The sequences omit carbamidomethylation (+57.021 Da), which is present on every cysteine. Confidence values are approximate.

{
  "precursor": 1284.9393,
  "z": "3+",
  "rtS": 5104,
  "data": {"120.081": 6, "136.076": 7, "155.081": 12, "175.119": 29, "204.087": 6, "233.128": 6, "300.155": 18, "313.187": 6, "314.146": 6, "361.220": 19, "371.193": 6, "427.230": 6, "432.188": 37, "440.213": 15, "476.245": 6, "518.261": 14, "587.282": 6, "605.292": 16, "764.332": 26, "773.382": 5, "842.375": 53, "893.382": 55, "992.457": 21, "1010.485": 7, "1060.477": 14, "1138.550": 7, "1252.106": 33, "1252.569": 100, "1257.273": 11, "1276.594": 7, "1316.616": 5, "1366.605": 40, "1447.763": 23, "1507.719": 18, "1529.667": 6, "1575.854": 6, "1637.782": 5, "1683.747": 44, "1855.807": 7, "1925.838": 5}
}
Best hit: IADAFSPASVDNQLNAQLAAGNPGYNPYVECQDSVR picked at isotope +1 (fairly high)
Modifications: only the fixed ones | Formula: C165H251N47O58S | Theoretical neutral mass: 3850.7857 Da | Matched intensity: 74% | Cleavages seen: 16 of 35 | Source protein: Lipolysis-stimulated lipoprotein receptor (LSR, Q86X29) | Species: Homo sapiens
Explained peaks:
mz,ion
175.119,y1
361.220,y3
476.245,y4
764.332,y6
893.382,y7
1252.569,y10
1366.605,y11
1529.667,y12
1683.747,y14
842.375,y14(2+)
1925.838,y17
300.155,b3
371.193,b4
518.261,b5
605.292,b6
773.382,b8
1316.616,b13
587.282,b6-18
155.081,int PG
313.187,int AQL
314.146,int NAQ
427.230,int QLNA
432.188,int NPGY
120.081,imm. F
136.076,imm. Y

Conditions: The sample was obtained from Homo sapiens. Conditions of this sample: material: kidney tissue; method: LC-MS/MS, Q Exactive HF. Digestion: trypsin. Ion dissociation was performed by HCD.